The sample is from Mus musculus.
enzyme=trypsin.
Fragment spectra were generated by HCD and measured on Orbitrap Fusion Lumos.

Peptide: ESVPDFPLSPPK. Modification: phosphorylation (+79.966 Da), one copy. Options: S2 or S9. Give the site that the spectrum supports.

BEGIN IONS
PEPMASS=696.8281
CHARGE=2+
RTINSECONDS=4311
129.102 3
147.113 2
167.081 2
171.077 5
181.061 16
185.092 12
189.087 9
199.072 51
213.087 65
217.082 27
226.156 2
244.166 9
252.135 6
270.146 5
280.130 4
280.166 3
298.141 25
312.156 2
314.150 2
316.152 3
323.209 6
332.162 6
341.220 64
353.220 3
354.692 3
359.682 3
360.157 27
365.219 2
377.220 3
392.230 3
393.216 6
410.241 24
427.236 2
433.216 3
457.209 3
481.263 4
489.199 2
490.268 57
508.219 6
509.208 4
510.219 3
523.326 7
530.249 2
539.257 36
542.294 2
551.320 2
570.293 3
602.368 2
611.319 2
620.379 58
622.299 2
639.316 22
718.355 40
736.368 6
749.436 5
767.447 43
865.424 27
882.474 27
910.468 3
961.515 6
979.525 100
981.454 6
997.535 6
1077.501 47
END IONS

The answer is S9, corresponding to ESVPDFPLS[Phospho]PPK. The fragment evidence, y9++ at 539.257, y6 at 718.355 and y9 at 1077.501, agrees with S9 but not with S2.

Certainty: 99%
Labelled peaks: y1-H2O = 129.102; y1 = 147.113; internal PD-CO = 185.092; a2 = 189.087; b2-H2O = 199.072; internal PD = 213.087; b2 = 217.082; y2-H2O = 226.156; y2 = 244.166; b3-H2O = 298.141; internal VPD = 312.156; b3 = 316.152; y3-H2O = 323.209; y3 = 341.220; y6++ = 359.682; internal PDF = 360.157; y4-H3PO4 = 410.241; y7++ = 433.216; internal PDFP = 457.209; y9-H3PO4++ = 490.268; y4 = 508.219; b5-H2O = 510.219; y5-H3PO4 = 523.326; y9-H2O++ = 530.249; y9++ = 539.257; internal PDFPL = 570.293; y6-H3PO4 = 620.379; y6 = 718.355; y7-H3PO4 = 767.447; y7 = 865.424; y8-H3PO4 = 882.474; y9-H3PO4 = 979.525; y9 = 1077.501